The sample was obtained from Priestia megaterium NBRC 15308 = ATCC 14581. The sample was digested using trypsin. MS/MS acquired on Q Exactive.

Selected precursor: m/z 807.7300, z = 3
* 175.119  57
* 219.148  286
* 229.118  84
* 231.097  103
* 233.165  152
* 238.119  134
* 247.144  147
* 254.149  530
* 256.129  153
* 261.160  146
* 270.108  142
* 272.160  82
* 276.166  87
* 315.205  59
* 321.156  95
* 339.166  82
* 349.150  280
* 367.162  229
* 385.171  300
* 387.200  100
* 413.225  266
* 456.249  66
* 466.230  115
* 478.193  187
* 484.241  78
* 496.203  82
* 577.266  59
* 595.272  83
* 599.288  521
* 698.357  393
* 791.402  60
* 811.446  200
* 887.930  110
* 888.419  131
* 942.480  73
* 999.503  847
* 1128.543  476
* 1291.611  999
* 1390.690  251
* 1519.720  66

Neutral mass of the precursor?
Take the m/z, subtract 1.00728, multiply what remains by 3, and you get 2420.168 Da.

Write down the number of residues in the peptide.
Peptide length = 22 residues.

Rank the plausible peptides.
GTIFVEPGTEVYEGMIVGEHTR
Conf.: firm, 99%

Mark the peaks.
175.119 = y1+ | 276.166 = y2+ | 413.225 = y3+ | 599.288 = y5+ | 698.357 = y6+ | 811.446 = y7+ | 942.480 = y8+ | 999.503 = y9+ | 1128.543 = y10+ | 1291.611 = y11+ | 1390.690 = y12+ | 1519.720 = y13+ | 887.930 = y16++ | 272.160 = b3+ | 254.149 = b3-H2O+ | 219.148 = internal FV-CO | 229.118 = internal VE | 231.097 = internal TE | 233.165 = internal IF-CO | 238.119 = internal PGT-H2O | 247.144 = internal FV | 256.129 = internal PGT | 261.160 = internal IF | 385.171 = internal EPGT | 484.241 = internal PGTEV

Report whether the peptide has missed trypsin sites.
Count: 0.